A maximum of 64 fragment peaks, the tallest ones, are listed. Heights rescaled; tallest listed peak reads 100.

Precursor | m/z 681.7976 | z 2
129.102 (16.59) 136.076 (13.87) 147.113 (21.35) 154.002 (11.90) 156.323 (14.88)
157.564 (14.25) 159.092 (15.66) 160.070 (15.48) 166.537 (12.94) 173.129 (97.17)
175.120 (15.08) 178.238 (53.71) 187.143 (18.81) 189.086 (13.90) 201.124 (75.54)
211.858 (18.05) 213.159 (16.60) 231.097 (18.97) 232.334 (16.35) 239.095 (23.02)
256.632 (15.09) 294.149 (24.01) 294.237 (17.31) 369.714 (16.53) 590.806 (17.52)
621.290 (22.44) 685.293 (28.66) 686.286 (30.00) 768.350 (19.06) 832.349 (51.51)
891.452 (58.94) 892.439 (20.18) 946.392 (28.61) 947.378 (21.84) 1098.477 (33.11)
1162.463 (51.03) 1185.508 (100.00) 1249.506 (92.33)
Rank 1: ISSENFDEFM[Oxidation]K (99%)
Molecular formula: C59H87N13O22S; Calculated mass: 1361.5809 Da; Explained intensity: 56%; Bonds covered: 7 of 10; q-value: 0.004; From protein: Fatty acid-binding protein, muscle (LOC113493519, A0A7E5VGA5); Precursor neutral mass: 1361.581 Da; Specificity: one end was not made by the enzyme
Fragment annotation: {"1185.508": "y10-CH4SO", "173.129": "a2", "1249.506": "y10", "201.124": "b2", "832.349": "y6", "1162.463": "y9", "1098.477": "y9-CH4SO", "685.293": "y5", "946.392": "y7", "294.149": "y2", "621.290": "y5-CH4SO", "147.113": "y1", "129.102": "y1-H2O"}

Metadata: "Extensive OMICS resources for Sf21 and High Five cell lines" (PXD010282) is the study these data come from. Organisms in this study: Spodoptera frugiperda and Trichoplusia ni. Experimental condition: strain: High Five; material: cells; extract: tryptic peptides, high pH reversed-phase prefractionated; method: MaxQuant Andromeda peak list, HCD FTMS. Cleavage enzyme: trypsin. Multiply charged fragments may be listed at their singly charged m/z, since the data were charge-deconvoluted.